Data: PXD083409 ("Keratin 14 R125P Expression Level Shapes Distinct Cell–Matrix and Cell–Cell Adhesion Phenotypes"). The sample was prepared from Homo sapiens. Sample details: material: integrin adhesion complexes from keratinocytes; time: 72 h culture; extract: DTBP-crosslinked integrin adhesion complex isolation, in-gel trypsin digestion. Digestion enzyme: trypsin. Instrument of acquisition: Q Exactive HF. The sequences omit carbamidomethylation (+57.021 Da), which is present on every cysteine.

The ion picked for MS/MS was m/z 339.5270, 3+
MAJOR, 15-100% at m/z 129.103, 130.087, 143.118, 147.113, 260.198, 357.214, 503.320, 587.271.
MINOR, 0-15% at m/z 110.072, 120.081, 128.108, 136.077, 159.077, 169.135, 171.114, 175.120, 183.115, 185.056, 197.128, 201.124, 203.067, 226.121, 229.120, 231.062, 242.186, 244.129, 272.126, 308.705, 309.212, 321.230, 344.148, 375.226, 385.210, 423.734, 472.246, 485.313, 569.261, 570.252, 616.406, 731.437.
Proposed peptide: GLDDIKDLK
Match confidence: 0.99
Molecular formula: C44H77N11O16; Theoretical neutral mass: 1015.5550 Da; Precursor mass error: +4.1 ppm; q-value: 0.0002; Taxon: Homo sapiens; Order not fixed by the main ion series: G1-L2
Fragment ions:
| m/z | ion |
|---|---|
| 147.113 | y1 |
| 260.198 | y2 |
| 375.226 | y3 |
| 503.320 | y4 |
| 616.406 | y5 |
| 308.705 | y5^2+ |
| 731.437 | y6 |
| 423.734 | y7^2+ |
| 171.114 | b2 |
| 129.103 | y1-H2O |
| 130.087 | y1-NH3 |
| 242.186 | y2-H2O |
| 357.214 | y3-H2O |
| 485.313 | y4-H2O |
| 143.118 | a2 |
| 201.124 | LD-CO internal |
| 203.067 | DD-CO internal |
| 229.120 | LD internal |
| 231.062 | DD internal |
| 244.129 | KD internal |
| 344.148 | LDD internal |